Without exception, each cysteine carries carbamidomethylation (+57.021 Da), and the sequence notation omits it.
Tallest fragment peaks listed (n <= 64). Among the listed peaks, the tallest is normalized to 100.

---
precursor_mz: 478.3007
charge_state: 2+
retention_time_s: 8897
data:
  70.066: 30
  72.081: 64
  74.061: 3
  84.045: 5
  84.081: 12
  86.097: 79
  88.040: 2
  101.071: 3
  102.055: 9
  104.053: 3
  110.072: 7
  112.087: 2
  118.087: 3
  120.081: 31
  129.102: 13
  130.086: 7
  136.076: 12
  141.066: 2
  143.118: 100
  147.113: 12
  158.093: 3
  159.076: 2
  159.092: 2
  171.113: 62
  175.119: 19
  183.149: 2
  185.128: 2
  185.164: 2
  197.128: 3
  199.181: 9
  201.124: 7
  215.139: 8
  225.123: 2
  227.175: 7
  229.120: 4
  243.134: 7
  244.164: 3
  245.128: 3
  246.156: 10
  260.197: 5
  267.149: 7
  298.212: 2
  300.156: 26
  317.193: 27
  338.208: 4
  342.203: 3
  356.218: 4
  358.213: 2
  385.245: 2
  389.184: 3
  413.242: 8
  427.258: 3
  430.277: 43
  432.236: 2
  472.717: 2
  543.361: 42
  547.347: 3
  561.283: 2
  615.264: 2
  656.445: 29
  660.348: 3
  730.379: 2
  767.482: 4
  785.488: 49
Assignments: y1 = 175.119 | y2 = 246.156 | y3 = 317.193 | y4 = 430.277 | y5 = 543.361 | y6 = 656.445 | y7 = 785.488 | b2 = 171.113 | b3 = 300.156 | b4 = 413.242 | y1-NH3 = 158.093 | y7-H2O = 767.482 | a2 = 143.118 | a4 = 385.245 | internal LA = 185.128 | internal LL-CO = 199.181 | internal VE-CO = 201.124 | internal EL-CO = 215.139 | internal EL-H2O = 225.123 | internal LL = 227.175 | internal VE = 229.120 | internal EL = 243.134 | internal LLA = 298.212 | internal ELL-H2O = 338.208 | internal VEL = 342.203 | internal ELL = 356.218 | V immonium = 72.081 | E-H2O immonium = 84.045 | L/I immonium = 86.097 | E immonium = 102.055 | R-NH3 immonium = 112.087
Suggested sequence: AVELLLAAR (0.99)
Modified residues: none | Theoretical neutral mass: 954.5862 Da | Precursor error: +0.7 ppm | Cleavages seen: 7 of 8 | Source protein: Intraflagellar transport protein 140 homolog (IFT140, Q96RY7) | Location: 1142-1150 | Measured neutral mass: 954.587 Da | Order not shown by the fragments: A1-V2

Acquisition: The sample comes from Homo sapiens. Recorded for this sample: material: high-grade serous ovarian tumour tissue; clinical group: high-grade serous ovarian cancer. The digesting enzyme was trypsin. The technique used to fragment the peptides was HCD.